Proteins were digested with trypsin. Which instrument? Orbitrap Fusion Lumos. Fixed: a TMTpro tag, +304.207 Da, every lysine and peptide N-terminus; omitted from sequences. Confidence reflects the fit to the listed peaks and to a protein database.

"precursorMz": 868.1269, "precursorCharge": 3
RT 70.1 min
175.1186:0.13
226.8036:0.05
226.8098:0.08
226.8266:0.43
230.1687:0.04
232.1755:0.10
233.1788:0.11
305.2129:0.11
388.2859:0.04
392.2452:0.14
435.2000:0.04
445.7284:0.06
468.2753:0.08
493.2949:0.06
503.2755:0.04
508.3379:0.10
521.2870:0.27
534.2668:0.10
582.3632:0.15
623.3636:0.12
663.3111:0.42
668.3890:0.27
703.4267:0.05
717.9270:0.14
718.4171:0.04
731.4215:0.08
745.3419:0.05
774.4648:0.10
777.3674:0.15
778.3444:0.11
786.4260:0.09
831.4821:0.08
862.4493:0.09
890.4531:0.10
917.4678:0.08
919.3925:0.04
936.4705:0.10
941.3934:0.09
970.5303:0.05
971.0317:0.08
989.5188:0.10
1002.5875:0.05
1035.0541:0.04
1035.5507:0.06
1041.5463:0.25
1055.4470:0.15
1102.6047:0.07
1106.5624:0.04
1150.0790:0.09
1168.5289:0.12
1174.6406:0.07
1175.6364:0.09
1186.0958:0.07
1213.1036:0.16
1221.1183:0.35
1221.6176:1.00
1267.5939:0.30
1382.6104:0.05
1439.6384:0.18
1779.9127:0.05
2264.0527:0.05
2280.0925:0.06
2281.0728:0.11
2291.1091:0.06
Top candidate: SEPIKGDVLNYDEVMER - 0.99
Chemical formula: C101[13C]14H186N24[15N]4O37S; Monoisotopic mass: 2601.3605 Da; Matched intensity: 48%; Cleavages seen: 14 of 16; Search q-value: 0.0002
Peak assignments:
175.1186 y1
305.2129 whole tag
392.2452 b1
435.2000 y3
493.2949 a2
503.2755 b2-18
521.2870 b2
534.2668 y4
582.3632 b5^2
663.3111 y5
668.3890 b7^2
703.4267 a4
717.9270 b8^2
731.4215 b4
774.4648 b9^2
778.3444 y6
831.4821 b10^2
862.4493 p-17^3
936.4705 y13^2
941.3934 y7
970.5303 b12^2
971.0317 b12^2+i
1035.0541 b13^2
1035.5507 b13^2+i
1041.5463 y15^2
1055.4470 y8
1168.5289 y9
1267.5939 y10
1382.6104 y11
1439.6384 y12